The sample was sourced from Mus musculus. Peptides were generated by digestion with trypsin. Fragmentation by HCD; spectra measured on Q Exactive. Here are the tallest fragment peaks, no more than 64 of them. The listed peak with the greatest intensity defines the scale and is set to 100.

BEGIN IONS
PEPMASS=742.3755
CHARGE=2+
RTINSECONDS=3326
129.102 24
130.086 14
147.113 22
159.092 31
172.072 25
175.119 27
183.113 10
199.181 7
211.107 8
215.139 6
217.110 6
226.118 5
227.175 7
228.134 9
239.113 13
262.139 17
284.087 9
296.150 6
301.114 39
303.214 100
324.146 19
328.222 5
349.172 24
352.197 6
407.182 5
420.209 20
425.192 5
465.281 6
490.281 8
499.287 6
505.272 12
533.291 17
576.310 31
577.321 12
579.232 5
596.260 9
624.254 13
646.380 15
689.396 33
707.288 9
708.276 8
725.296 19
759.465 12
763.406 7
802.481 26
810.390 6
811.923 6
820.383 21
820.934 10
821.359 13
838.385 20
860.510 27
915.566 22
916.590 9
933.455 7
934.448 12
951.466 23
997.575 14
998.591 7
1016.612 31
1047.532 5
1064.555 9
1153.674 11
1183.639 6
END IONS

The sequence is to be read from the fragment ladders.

Precursor neutral mass is 1482.736 Da (m/z 742.3755, charge state 2+).

y series from the C-terminal end, starting value H2O + H+ (19.018):
y1 147.113: +128.095 = K
y2 262.139: +115.026 = D
y3 349.172: +87.033 = S
y4 420.209: +71.037 = A
y5 533.291: +113.082 = L/I
y6 646.380: +113.089 = L/I
y7 759.465: +113.085 = L/I
y8 860.510: +101.045 = T
y9 997.575: +137.065 = H
y10 1183.639: +186.064 = W
Gap from the last y ion to MH+: 300.10 = a gap consistent with H + Y, or N + W

Stepping through the b ions from the N-terminus, beginning from a proton (1.007):
b2 172.072: +171.065 = a gap consistent with G + N
b3 301.114: +129.042 = E
b5 624.254: +323.140 = a gap consistent with H + W
b6 725.296: +101.042 = T
b7 838.385: +113.089 = L/I
b8 951.466: +113.081 = L/I
b9 1064.555: +113.089 = L/I

The steps fix <171.065>EWHTLLLASDK, where a mass stands for residues that they leave open. L stands for leucine or isoleucine, which have the same mass.

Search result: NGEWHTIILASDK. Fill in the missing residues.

The gap of 171.065 is NG, calculated 171.064.
The whole peptide comes to 1482.747 Da, against 1482.736 measured.

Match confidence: very likely
Annotation: 147.113 y1, 262.139 y2, 349.172 y3, 420.209 y4, 533.291 y5, 646.380 y6, 759.465 y7, 860.510 y8, 997.575 y9, 499.287 y9^2, 1183.639 y10, 172.072 b2, 301.114 b3, 624.254 b5, 725.296 b6, 838.385 b7, 951.466 b8, 1064.555 b9, 129.102 y1-H2O, 130.086 y1-NH3, 490.281 y9-H2O^2, 284.087 b3-NH3, 707.288 b6-H2O, 708.276 b6-NH3, 820.383 b7-H2O, 821.359 b7-NH3, 933.455 b8-H2O, 934.448 b8-NH3, 1047.532 b9-NH3, 596.260 a5, 810.390 a7, 199.181 internal-II-CO, 215.139 internal-TI, 227.175 internal-II, 239.113 internal-HT, 296.150 internal-WH-CO, 324.146 internal-WH, 328.222 internal-TII, 352.197 internal-HTI, 407.182 internal-WHT-H2O, 425.192 internal-WHT, 465.281 internal-HTII, 159.092 imm. W